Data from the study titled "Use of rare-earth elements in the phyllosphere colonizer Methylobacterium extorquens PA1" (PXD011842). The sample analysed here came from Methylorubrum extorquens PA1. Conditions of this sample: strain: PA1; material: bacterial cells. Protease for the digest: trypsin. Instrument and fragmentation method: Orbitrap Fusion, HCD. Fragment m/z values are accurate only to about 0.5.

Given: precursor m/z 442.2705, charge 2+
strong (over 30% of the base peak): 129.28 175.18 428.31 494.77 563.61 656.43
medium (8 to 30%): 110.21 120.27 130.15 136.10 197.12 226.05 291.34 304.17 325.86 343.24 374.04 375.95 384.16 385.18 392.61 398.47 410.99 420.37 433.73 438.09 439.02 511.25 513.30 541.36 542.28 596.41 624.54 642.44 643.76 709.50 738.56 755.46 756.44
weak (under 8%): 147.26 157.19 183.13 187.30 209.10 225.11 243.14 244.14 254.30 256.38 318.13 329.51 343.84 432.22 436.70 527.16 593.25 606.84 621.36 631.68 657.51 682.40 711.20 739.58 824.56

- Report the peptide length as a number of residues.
  It has 8 residues.

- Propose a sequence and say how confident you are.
  KIEGLPAR
ID confidence: 99%

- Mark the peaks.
  157.19 y1-H2O+
175.18 y1+
225.11 b2-NH3+
343.24 y3+ or a3+
428.31 b4+
513.30 y5+
541.36 b5+
542.28 b5+ isotope
621.36 b6-NH3+
642.44 y6+
709.50 b7+
755.46 y7+
756.44 y7+ isotope